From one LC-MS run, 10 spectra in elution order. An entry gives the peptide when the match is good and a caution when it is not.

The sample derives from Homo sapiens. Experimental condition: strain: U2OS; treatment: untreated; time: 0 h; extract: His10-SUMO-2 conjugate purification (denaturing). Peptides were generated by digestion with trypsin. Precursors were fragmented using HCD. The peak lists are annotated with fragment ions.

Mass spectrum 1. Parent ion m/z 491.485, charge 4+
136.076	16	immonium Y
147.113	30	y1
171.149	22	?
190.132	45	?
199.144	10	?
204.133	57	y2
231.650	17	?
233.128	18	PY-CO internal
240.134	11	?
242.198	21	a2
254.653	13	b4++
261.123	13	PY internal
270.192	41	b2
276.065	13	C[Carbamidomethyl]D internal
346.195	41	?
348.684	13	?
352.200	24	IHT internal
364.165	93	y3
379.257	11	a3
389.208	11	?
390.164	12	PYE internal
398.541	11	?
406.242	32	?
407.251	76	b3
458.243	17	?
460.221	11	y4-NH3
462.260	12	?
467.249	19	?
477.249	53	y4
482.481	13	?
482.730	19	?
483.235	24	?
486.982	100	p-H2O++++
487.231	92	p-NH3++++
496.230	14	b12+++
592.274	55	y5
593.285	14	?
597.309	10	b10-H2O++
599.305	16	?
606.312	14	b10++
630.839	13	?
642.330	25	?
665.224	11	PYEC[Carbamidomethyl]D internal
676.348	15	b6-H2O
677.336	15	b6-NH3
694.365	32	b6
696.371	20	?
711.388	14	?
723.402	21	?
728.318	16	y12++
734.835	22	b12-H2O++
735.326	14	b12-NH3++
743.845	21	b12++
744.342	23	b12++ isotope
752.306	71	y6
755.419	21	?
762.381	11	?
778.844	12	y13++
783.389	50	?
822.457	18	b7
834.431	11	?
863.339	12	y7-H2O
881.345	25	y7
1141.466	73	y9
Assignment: RIHTGEKPYEC[Carbamidomethyl]DIC[Carbamidomethyl]GK
Certainty: confident
Other contenders: -
Molecular formula: C82H131N25O27S2 | Share of listed intensity explained: 69%

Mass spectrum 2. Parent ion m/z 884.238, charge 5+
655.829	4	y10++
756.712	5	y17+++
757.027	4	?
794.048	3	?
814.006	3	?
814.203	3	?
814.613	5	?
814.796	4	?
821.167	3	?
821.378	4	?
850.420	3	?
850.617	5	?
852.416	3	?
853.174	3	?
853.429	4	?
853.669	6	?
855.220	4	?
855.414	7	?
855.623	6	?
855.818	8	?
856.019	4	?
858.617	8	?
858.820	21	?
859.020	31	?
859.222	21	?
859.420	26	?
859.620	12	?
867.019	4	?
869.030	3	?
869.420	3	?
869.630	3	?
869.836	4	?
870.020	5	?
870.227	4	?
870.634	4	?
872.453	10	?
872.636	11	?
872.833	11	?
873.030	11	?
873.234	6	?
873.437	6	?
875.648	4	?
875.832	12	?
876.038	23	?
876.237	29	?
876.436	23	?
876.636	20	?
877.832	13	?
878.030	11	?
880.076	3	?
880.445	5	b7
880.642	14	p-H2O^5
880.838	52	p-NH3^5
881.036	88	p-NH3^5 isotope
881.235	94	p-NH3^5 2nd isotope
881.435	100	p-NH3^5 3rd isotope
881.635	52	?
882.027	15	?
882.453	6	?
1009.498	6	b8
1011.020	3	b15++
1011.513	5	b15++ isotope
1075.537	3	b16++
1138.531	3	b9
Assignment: [Gln->pyro-Glu]-QLELRQEEERRRREEEMRRQQEEMMRRQQEGFK
Certainty: tentative
Other contenders: -

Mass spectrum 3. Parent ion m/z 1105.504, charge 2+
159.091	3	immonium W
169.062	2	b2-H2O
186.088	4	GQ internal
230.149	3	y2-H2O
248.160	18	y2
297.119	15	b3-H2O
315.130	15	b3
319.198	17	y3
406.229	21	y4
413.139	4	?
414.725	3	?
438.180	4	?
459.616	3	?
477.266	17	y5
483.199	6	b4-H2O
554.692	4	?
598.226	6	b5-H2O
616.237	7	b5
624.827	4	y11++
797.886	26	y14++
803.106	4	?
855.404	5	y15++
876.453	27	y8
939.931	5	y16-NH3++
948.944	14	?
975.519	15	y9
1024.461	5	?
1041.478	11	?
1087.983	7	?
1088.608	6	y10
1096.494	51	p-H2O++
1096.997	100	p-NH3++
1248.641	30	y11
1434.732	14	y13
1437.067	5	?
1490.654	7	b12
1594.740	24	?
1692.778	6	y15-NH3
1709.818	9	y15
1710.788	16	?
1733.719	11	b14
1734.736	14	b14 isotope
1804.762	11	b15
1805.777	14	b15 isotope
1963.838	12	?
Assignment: EGQWDC[Carbamidomethyl]SVC[Carbamidomethyl]LVRNEASATK
Certainty: confident
Other contenders: -
Molecular formula: C90H144N28O33S2 | Share of listed intensity explained: 81% | Source protein: E3 SUMO-protein ligase RanBP2 (RANBP2, P49792) | Species: Homo sapiens

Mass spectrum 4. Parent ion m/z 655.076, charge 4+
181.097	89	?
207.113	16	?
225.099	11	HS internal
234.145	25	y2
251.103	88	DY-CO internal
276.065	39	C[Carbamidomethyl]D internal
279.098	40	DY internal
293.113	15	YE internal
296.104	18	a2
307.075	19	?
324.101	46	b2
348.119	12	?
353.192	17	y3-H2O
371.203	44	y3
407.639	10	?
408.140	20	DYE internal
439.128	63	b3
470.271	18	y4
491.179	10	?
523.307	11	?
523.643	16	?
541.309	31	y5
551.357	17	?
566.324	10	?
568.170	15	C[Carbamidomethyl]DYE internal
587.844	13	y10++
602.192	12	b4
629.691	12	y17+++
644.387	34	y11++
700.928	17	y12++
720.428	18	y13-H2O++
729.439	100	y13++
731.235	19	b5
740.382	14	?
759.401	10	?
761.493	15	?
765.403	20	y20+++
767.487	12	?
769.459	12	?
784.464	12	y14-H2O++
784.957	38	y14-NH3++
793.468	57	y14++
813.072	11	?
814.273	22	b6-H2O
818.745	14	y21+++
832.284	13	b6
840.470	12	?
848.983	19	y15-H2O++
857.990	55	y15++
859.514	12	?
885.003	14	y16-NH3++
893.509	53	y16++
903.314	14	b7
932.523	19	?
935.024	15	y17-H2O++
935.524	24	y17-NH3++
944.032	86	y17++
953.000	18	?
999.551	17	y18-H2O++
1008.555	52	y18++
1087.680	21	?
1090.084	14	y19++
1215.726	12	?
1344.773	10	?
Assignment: YC[Carbamidomethyl]DYETAEQGLLNRHLLAVHSK
Certainty: confident
Other contenders: -
Molecular formula: C114H177N33O36S | Share of listed intensity explained: 76% | Source protein: Zinc finger protein 711 (ZNF711, Q9Y462) | Species: Homo sapiens

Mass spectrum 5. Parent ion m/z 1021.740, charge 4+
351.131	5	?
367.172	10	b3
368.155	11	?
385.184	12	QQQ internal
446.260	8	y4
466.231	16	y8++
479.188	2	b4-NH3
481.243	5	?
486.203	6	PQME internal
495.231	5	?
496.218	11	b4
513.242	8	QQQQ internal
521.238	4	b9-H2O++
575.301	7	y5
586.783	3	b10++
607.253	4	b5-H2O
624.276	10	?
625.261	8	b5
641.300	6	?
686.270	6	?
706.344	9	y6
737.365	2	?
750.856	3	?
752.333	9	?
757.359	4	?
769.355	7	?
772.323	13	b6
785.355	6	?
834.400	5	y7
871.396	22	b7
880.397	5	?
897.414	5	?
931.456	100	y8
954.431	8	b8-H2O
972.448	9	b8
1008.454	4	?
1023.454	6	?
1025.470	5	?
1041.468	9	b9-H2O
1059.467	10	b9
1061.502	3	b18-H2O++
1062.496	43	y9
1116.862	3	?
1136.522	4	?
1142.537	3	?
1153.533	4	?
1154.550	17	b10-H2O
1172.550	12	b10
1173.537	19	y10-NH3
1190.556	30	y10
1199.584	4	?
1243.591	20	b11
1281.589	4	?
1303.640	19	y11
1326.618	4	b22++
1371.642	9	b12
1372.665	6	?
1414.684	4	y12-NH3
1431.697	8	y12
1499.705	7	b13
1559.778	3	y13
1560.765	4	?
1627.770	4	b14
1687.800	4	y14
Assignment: TQHEEFVTSLAQQQQQQQQQQQQLQMPQMEAEVK isolated at M+1
Certainty: fairly confident
Other contenders: -
Molecular formula: C170H272N52O61S2 | Share of listed intensity explained: 78% | Source protein: Calcium homeostasis endoplasmic reticulum protein (CHERP, Q8IWX8) | Species: Homo sapiens

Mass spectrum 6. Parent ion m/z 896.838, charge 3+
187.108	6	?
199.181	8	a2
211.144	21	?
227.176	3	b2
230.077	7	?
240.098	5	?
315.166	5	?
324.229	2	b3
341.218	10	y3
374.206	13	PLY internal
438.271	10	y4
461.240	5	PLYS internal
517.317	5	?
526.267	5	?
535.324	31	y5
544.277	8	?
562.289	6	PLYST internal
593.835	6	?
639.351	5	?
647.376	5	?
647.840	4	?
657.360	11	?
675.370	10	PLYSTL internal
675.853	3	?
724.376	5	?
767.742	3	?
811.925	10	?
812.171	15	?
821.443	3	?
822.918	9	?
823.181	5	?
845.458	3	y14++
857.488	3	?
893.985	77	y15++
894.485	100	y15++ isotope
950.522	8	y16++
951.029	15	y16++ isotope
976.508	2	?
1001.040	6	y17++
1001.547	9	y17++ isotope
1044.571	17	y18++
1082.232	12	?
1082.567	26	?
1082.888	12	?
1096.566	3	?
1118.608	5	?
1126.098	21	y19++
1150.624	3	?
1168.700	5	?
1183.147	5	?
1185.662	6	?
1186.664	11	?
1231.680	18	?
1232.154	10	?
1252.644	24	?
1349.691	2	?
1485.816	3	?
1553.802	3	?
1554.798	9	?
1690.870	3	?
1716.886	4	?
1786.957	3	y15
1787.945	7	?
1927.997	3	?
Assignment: IIPLYSTLPPQQQQRIFEPPPPK isolated at M+1
Certainty: fairly confident
Other contenders: -
Molecular formula: C127H199N31O33 | Share of listed intensity explained: 53% | Source protein: ATP-dependent RNA helicase DHX15 (DHX15, O43143) | Species: Homo sapiens

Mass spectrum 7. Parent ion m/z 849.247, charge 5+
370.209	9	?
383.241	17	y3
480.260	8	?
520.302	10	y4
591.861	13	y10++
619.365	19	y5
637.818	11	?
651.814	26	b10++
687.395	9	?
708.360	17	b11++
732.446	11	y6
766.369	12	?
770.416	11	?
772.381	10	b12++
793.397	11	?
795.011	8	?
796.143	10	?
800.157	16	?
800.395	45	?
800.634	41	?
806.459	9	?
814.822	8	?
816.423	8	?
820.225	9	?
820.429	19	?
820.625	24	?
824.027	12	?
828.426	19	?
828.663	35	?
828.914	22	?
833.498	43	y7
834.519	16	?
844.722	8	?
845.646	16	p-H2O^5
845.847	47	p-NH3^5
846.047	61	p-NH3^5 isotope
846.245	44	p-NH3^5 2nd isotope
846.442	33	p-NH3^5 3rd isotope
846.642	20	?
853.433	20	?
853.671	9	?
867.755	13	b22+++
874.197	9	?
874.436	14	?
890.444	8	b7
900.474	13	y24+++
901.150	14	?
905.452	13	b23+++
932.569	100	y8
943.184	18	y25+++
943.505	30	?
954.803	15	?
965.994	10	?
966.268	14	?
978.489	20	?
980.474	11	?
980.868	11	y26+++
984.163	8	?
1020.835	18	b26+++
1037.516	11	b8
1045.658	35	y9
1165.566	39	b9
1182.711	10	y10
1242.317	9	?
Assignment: EQEFRSIFQHIQSAQSQRSPSELFAQHIVTIVHHVK
Certainty: fairly confident
Other contenders: -
Molecular formula: C189H293N57O55 | Share of listed intensity explained: 53% | Source protein: Thyroid hormone receptor-associated protein 3 (THRAP3, Q9Y2W1) | Species: Homo sapiens

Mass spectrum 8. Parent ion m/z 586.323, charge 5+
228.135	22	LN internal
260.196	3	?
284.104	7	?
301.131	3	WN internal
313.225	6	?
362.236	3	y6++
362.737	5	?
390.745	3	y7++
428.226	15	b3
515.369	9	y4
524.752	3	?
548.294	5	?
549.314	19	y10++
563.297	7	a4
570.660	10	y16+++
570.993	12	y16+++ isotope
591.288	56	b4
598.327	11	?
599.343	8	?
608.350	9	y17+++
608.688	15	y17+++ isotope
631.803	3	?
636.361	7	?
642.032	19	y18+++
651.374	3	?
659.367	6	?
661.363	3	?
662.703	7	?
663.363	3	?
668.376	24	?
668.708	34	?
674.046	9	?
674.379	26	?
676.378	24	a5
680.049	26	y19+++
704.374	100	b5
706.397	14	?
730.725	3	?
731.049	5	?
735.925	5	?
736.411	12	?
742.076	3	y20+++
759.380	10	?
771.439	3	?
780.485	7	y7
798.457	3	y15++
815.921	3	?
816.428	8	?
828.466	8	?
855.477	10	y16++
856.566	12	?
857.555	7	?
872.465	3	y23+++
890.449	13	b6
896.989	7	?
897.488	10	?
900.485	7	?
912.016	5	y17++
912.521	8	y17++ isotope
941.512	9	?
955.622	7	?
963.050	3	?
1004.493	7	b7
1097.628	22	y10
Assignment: [Carbamyl]-LRDYIWNTLNSGRVVPGYGHAVLRK
Certainty: confident
Other contenders: -
Molecular formula: C132H207N41O35 | Share of listed intensity explained: 59% | Source protein: Citrate synthase, mitochondrial (CS, O75390) | Species: Homo sapiens

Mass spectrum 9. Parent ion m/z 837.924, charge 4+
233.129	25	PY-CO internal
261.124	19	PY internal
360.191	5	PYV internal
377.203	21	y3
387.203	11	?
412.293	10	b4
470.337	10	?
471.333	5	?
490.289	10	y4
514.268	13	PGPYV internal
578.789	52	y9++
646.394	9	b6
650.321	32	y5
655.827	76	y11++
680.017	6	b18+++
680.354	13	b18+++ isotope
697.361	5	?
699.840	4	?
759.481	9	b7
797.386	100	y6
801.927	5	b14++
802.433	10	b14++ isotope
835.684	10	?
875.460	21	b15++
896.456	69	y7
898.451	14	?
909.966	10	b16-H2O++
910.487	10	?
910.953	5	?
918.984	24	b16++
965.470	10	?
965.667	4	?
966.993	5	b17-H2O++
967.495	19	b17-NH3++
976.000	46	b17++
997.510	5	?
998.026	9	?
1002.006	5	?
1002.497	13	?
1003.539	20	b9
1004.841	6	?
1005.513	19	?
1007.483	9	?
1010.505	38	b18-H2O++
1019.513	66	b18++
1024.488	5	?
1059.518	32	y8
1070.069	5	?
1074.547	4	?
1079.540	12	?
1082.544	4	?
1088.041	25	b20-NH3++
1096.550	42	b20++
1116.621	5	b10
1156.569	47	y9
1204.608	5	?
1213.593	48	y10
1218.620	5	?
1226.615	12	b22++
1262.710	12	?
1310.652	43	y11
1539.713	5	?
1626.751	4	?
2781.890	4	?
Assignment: KLGISFLEDLTDRNFSNSPGPYVFC[Carbamidomethyl]ITEK isolated at M+1
Certainty: fairly confident
Other contenders: -
Molecular formula: C151H231N37O47S | Share of listed intensity explained: 82% | Source protein: Zinc finger and BTB domain-containing protein 38 (ZBTB38, Q8NAP3) | Species: Homo sapiens

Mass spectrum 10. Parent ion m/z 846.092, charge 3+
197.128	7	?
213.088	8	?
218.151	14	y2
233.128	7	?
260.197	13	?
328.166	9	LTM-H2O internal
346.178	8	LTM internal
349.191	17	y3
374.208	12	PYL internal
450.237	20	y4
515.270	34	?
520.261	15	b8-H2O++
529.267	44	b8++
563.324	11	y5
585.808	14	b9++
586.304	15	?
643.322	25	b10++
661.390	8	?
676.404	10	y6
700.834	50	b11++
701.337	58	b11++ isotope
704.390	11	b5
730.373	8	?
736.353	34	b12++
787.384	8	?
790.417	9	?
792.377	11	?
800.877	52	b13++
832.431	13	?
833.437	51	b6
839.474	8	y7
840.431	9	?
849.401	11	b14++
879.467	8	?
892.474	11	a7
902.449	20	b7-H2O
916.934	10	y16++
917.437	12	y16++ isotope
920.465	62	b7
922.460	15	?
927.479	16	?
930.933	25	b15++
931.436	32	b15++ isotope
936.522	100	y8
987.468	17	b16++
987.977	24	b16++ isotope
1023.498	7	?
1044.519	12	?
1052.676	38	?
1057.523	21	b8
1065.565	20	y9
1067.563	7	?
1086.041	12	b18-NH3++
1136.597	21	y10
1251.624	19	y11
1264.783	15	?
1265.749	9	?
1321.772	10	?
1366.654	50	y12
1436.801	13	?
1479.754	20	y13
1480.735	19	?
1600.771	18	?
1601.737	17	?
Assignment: [Carbamyl]-MLRFLESHLDDAEPYLLTMAK
Certainty: confident
Other contenders: -
Molecular formula: C113H178N28O34S2 | Share of listed intensity explained: 73% | Source protein: Telomeric repeat-binding factor 2 (TERF2, Q15554) | Species: Homo sapiens